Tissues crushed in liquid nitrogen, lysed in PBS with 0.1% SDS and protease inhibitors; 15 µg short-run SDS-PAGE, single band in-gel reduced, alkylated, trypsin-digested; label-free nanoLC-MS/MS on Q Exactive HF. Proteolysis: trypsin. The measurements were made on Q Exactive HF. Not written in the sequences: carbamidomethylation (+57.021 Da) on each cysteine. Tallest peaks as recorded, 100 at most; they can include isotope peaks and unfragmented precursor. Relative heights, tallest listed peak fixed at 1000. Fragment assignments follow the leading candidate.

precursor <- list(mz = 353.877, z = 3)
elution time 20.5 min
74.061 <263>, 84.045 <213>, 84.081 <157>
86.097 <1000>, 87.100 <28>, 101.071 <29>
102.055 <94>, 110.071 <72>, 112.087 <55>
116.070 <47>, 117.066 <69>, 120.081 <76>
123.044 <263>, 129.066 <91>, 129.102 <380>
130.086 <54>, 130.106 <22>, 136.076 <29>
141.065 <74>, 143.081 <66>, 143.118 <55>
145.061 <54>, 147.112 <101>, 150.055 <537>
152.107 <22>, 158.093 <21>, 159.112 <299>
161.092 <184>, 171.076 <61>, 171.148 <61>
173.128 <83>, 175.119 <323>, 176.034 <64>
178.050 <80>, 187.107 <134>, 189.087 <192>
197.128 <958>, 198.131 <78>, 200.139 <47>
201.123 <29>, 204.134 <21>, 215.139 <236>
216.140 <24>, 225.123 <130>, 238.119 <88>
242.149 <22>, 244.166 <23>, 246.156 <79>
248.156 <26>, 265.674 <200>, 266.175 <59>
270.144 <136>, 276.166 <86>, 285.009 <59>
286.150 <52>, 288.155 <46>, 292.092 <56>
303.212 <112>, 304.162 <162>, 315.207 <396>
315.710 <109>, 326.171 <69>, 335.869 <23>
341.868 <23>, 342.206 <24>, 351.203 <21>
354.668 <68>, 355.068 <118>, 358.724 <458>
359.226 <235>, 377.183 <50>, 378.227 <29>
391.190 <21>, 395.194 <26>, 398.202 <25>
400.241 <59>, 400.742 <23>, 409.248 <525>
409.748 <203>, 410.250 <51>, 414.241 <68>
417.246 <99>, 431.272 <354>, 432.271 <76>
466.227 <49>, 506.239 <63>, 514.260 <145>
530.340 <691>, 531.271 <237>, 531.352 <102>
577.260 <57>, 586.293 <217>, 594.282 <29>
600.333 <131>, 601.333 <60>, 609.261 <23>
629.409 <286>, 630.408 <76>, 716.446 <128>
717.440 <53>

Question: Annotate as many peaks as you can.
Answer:
y1+ +R: 175.119
y2+ +K: 303.212
y3+ +Q: 431.272
y4+ +V: 530.340
y4++: 265.674
y5+ +V: 629.409
y5++: 315.207
y6+ +S: 716.446
y6++: 358.724
y7++ +T: 409.248
y1-NH3+: 158.093
y7-H2O++: 400.241
b2-H2O+: 225.123
b3-H2O+: 326.171
a1+: 102.055
a2+: 215.139
internal SV-CO: 159.112
internal TS-CO: 161.092
internal TS-H2O: 171.076
internal SV: 187.107
internal TS: 189.087
internal TSV-H2O: 270.144
internal TSV: 288.155
Imm-T: 74.061
Imm-E-H2O: 84.045
Imm-K-NH3: 84.081
Imm-L/I: 86.097
Imm-Q: 101.071
Imm-R-NH3: 112.087
Imm-L/I M+1: 87.100
a2+ M+1: 216.140
y4++ M+1: 266.175
y5++ M+1: 315.710
y6++ M+1: 359.226
y7-H2O++ M+1: 400.742
y7++ M+1: 409.748
y7++ M+2: 410.250
y3+ M+1: 432.271
y5+ M+1: 630.408

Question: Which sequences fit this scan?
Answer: ELTSVVQKR (firm, 99%)

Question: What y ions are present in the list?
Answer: y1, y2, y3, y4, y5, y6 and y7.

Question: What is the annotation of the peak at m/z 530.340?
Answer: m/z 530.340 is due to y4+, that is, the last 4 residues (VQKR), charge 1+.